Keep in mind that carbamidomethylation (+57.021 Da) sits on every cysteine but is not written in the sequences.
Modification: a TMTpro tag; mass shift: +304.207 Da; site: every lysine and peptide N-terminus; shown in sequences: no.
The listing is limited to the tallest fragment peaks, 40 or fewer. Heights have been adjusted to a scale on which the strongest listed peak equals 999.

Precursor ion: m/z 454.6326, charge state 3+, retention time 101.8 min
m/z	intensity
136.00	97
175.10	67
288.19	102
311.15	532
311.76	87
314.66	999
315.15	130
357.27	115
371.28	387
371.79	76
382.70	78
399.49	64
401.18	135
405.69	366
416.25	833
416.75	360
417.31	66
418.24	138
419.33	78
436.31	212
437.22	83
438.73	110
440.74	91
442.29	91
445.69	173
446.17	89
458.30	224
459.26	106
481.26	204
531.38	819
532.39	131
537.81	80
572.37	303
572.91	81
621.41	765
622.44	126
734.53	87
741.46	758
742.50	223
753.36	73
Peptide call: LLPLYGIIR, probability 0.99
Modifications: only the fixed ones; Theoretical neutral mass: 1360.8767 Da; Mass error: -0.5 ppm; Explained intensity: 70%; Bond coverage: 8 of 8; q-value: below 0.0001; Taxon: Streptomyces formicae; Neutral mass: 1360.876 Da; Order taken from the database: none
Annotation:
136.00	97	immonium Y
175.10	67	y1
288.19	102	y2
311.15	532	y5++
311.76	87	none
314.66	999	b3++
315.15	130	none
357.27	115	none
371.28	387	b4++
371.79	76	none
382.70	78	none
399.49	64	none
401.18	135	y3
405.69	366	none
416.25	833	y7++
416.75	360	none
417.31	66	none
418.24	138	b1
419.33	78	none
436.31	212	none
437.22	83	none
438.73	110	none
440.74	91	none
442.29	91	none
445.69	173	none
446.17	89	none
458.30	224	y4
459.26	106	none
481.26	204	b6++
531.38	819	b2
532.39	131	b2 13C
537.81	80	b7++
572.37	303	none
572.91	81	none
621.41	765	y5
622.44	126	y5 13C
734.53	87	y6
741.46	758	b4
742.50	223	b4 13C
753.36	73	none

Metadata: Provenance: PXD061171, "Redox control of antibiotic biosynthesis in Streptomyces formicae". The sample under study is from Streptomyces formicae. Conditions of this sample: material: whole-cell biomass; medium: SFM agar; time: 5 days growth. Enzymatic digestion was performed using trypsin. Spectra were recorded on Orbitrap Eclipse using CID fragmentation. Low-resolution MS/MS; allow 0.5 m/z on fragment masses.